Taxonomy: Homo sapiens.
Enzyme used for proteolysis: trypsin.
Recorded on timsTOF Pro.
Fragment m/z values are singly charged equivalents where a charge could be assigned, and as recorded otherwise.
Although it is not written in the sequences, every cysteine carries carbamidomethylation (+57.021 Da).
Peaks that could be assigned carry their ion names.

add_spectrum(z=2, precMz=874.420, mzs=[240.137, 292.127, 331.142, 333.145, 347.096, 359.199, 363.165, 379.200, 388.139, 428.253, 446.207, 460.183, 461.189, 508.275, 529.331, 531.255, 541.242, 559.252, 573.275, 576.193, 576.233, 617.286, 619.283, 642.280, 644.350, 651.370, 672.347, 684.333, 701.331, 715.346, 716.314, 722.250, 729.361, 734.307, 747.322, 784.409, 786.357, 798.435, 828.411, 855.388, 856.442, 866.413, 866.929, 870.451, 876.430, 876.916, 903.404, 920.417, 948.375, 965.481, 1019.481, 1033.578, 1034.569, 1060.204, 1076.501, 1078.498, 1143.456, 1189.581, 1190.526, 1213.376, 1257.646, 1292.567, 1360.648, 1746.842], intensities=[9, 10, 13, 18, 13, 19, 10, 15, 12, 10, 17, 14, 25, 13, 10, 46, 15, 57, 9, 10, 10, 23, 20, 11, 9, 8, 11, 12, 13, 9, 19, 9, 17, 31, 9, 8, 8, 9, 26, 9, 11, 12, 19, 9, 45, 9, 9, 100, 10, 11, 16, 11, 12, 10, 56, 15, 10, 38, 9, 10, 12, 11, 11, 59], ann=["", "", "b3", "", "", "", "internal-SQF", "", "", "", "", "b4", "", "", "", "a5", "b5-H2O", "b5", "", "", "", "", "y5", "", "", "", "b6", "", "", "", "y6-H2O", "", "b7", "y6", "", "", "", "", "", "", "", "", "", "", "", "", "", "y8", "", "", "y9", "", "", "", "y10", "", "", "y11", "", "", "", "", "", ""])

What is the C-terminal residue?
H, that is, histidine.

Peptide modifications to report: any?
Nope.

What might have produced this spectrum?
LGCEVLGVSVDSQFTH, 99%